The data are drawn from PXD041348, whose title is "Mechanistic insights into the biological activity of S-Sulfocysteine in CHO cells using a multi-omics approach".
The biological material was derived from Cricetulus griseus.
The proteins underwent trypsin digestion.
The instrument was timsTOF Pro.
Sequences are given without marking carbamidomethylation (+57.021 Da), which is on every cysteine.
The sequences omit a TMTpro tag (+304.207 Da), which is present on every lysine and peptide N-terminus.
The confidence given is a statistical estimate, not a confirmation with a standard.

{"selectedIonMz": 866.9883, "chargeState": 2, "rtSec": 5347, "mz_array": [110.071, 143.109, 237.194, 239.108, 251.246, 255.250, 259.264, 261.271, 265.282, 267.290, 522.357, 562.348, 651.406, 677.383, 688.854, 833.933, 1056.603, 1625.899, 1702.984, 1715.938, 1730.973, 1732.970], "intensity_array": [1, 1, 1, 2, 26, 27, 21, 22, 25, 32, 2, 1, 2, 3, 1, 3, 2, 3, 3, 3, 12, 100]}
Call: SGIDSTAFQAK (prob. 90%)
Calculated mass: 1731.9652 Da
Precursor error: -1.8 ppm
Bond coverage: 3 of 10
Observed mass: 1731.962 Da
Marked peaks:
522.357	y2
1056.603	y7
562.348	b3
677.383	b4
1732.970	precursor